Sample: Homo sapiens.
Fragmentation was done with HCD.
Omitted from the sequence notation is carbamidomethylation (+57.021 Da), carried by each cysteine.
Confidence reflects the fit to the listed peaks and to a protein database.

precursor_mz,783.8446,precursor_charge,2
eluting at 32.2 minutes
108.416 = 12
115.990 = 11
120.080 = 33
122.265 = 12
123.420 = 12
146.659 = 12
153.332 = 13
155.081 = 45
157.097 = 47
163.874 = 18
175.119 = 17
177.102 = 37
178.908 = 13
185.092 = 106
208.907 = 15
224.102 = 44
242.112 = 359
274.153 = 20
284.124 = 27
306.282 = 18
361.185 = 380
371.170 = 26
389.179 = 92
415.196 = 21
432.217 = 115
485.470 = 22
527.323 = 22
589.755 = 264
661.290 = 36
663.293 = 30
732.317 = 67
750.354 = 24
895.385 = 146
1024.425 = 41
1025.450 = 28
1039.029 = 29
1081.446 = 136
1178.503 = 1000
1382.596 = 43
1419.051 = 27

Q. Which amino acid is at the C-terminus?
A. R, that is, arginine.

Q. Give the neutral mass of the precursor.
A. The calculation (m/z − 1.00728) × 2 returns 1565.675 Da.

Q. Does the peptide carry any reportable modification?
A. None to report.

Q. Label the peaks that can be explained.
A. 175.119 -> y1+, 432.217 -> y3+, 661.290 -> y5+, 732.317 -> y6+, 895.385 -> y7+, 1024.425 -> y8+, 1081.446 -> y9+, 1178.503 -> y10+, 589.755 -> y10++, 663.293 -> y11++, 1382.596 -> y12+, 185.092 -> b2+, 242.112 -> b3+, 389.179 -> b4+, 415.196 -> y3-NH3+, 224.102 -> b3-H2O+, 371.170 -> b4-H2O+, 157.097 -> a2+, 361.185 -> a4+, 155.081 -> int. PG, 284.124 -> int. PGE, 120.080 -> imm(F)

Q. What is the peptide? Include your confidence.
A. SPGFPGEYANDQER (99%)

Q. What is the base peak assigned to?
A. Peak at m/z 1178.503, assigned y10+: the last 10 residues (PGEYANDQER), charge 1+.

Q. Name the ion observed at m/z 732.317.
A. At m/z 732.317 the ion is y6+, which denotes the last 6 residues (ANDQER), charge 1+.

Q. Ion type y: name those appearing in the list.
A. y1, y3, y5, y6, y7, y8, y9, y10, y11 and y12.